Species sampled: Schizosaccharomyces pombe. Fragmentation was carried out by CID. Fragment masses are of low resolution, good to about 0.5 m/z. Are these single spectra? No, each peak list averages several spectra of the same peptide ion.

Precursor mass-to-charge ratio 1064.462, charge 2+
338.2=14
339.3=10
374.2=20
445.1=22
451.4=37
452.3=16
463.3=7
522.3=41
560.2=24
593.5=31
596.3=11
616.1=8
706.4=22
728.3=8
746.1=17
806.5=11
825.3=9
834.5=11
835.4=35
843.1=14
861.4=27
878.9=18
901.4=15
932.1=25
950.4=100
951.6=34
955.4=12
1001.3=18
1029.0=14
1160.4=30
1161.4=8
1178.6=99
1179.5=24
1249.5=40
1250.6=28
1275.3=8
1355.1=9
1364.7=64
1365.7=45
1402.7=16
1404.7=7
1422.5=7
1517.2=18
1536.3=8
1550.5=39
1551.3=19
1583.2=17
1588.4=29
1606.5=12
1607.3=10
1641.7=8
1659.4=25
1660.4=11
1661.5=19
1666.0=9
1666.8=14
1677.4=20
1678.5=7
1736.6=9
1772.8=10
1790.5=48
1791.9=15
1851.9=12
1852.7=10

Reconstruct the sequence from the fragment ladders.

The precursor sits at m/z 1064.462 with charge 2+, so the neutral mass is 2126.909 Da.

y-ion ladder, read starting at the C-terminus, from H2O plus a proton (19.018):
y2 338.2: +319.2 = a gap that fits R + Y (order open)
y3 451.4: +113.2 = L/I
y4 522.3: +70.9 = A
y5 593.5: +71.2 = A
y6 706.4: +112.9 = L/I
y7 835.4: +129.0 = E
y? 1178.6: +343.2 = an open gap
y? 1249.5: +70.9 = A
y? 1364.7: +115.2 = D
y? 1550.5: +185.8 = W
y? 1666.0: +115.5 = D
y? 1736.6: +70.6 = A
y? 1851.9: +115.3 = D
Remaining mass between the last y ion and MH+: 276.0 = a gap that fits E + F, or E + M(+15.99), or L/I + Y (order open)

b ions read from the N-terminal end; the starting point is a proton (1.007):
b? 463.3: +462.3 = an open gap
b? 1422.5: +959.2 = an open gap
b? 1606.5: +184.0 = a gap that fits A + L/I, or P + S (order open)
b? 1677.4: +70.9 = A
b? 1790.5: +113.1 = L/I
(MH+ - H2O) less the final b ion: 319.4 = a gap that fits R + Y (order open)

Partial sequence: <gap 276.0>DADWDA<gap 343.2>ELAAL<gap 319.2>. L stands for leucine or isoleucine, which have the same mass.

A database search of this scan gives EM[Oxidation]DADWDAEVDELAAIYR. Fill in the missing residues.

- EM[Oxidation]: calculated 276.078, observed 276.0
- EVD: calculated 343.138, observed 343.2
- YR: calculated 319.164, observed 319.2
The whole peptide comes to 2126.910 Da, against 2126.909 measured.

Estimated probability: 0.99
Explained peaks:
338.2,y(2) +YR
451.4,y(3) +I
522.3,y(4) +A
593.5,y(5) +A
706.4,y(6) +L
835.4,y(7) +E
1178.6,y(10) +EVD
1249.5,y(11) +A
1364.7,y(12) +D
1550.5,y(13) +W
1666.0,y(14) +D
1736.6,y(15) +A
1851.9,y(16) +D
463.3,b(4)
1422.5,b(12)
1606.5,b(14) +LA
1677.4,b(15) +A
1790.5,b(16) +I
374.2,b(3)-H2O
445.1,b(4)-H2O
560.2,b(5)-H2O
746.1,b(6)-H2O
861.4,b(7)-H2O
932.1,b(8)-H2O
1160.4,b(10)-H2O
1275.3,b(11)-H2O
1404.7,b(12)-H2O
1772.8,b(16)-H2O
950.4,y(8) or b(8)
1161.4,b(10)-H2O iso1
1179.5,y(10) iso1
1250.6,y(11) iso1
1365.7,y(12) iso1
1551.3,y(13) iso1
1607.3,b(14) iso1
1678.5,b(15) iso1